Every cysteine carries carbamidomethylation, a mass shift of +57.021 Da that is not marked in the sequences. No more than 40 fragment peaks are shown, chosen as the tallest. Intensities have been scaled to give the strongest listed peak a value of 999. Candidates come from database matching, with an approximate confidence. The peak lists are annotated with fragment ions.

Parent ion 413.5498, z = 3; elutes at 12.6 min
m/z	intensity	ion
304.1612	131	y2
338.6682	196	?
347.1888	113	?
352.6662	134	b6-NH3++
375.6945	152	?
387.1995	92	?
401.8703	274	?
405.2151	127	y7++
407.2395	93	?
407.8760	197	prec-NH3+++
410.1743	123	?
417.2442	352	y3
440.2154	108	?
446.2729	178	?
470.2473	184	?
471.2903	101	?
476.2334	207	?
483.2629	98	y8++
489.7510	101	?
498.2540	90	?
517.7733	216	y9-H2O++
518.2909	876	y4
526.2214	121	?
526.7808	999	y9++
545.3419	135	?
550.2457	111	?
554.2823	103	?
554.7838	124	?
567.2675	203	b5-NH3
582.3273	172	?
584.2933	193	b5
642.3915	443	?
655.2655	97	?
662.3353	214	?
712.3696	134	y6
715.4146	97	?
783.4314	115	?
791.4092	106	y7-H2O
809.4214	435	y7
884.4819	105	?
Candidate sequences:
* WSRPGHTIER [confident, 99%]
Elemental formula: C54H83N19O15
Theoretical neutral mass: 1237.6316 Da
Error: -3.3 ppm
Share of listed intensity explained: 52%
Neutral mass: 1237.628 Da
Stretches of unproven order: E9-R10

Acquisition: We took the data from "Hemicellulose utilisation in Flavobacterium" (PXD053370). The sample was sourced from Flavobacterium sp. F52. Conditions of this sample: strain: DSM2064 (UW101); material: whole cells; medium: minimal A medium with glucose. Protease: trypsin. Recorded on Orbitrap Fusion.